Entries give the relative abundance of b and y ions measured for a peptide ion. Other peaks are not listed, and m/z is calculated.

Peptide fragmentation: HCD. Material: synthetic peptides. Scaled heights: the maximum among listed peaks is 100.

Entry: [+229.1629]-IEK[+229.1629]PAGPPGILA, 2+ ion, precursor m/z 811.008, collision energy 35
203.1390 4 y(2)
343.2543 7 b(1)
470.2973 3 y(5)
472.2969 7 b(2)
527.8367 44 b(6)^2
567.3501 18 y(6)
576.3631 20 b(7)^2
624.3715 2 y(7)
624.8895 2 b(8)^2
653.4002 100 b(9)^2
709.9422 62 b(10)^2
766.4843 25 b(11)^2
792.4614 4 y(9)
829.5547 12 b(3)
997.6447 6 b(5)
1054.6661 11 b(6)
1149.7194 2 y(10)
1278.7620 1 y(11)
1305.7931 2 b(9)

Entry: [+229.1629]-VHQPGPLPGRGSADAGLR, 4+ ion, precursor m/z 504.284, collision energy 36
175.1190 39 y(1)
233.6524 14 b(2)^2
288.2030 2 y(2)
297.6817 45 b(3)^2
329.2386 43 b(1)
345.2245 2 y(3)
346.2081 3 b(4)^2
352.8564 2 y(11)^3
374.7188 16 b(5)^2
416.2616 63 y(4)
422.9019 4 y(13)^3
423.2452 4 b(6)^2
466.2975 95 b(2)
474.2600 7 y(15)^3
480.2545 4 y(10)^2
495.2826 3 b(13)^3
528.7809 79 y(11)^2
531.2885 4 y(5)
557.3039 2 b(15)^3
585.3229 12 y(12)^2
594.3561 39 b(3)
602.3256 3 y(6)
633.8493 65 y(13)^2
662.3600 72 y(14)^2
689.3577 3 y(7)
706.9016 9 b(12)^2
710.8864 100 y(15)^2
746.3792 10 y(8)
748.4304 4 b(5)

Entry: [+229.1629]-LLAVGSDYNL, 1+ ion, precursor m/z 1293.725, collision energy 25
343.2543 20 b(1)
456.3383 37 b(2)
527.3754 65 b(3)
626.4438 100 b(4)
668.2886 2 y(6)
683.4653 24 b(5)
767.3570 9 y(7)
770.4974 21 b(6)
838.3941 6 y(8)
885.5243 86 b(7)
951.4782 8 y(9)
1048.5876 40 b(8)
1162.6306 38 b(9)

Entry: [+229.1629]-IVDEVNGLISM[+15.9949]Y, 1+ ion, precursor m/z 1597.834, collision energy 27
343.2543 3 b(1)
416.1486 2 y(3)
442.3227 5 b(2)
529.2327 2 y(4)
557.3496 20 b(3)
686.3922 12 b(4)
699.3382 1 y(6)
785.4606 27 b(5)
813.3811 2 y(7)
899.5035 27 b(6)
956.5250 15 b(7)
1069.6091 68 b(8)
1182.6931 100 b(9)
1255.5875 2 y(11)
1269.7252 27 b(10)
1416.7606 15 b(11)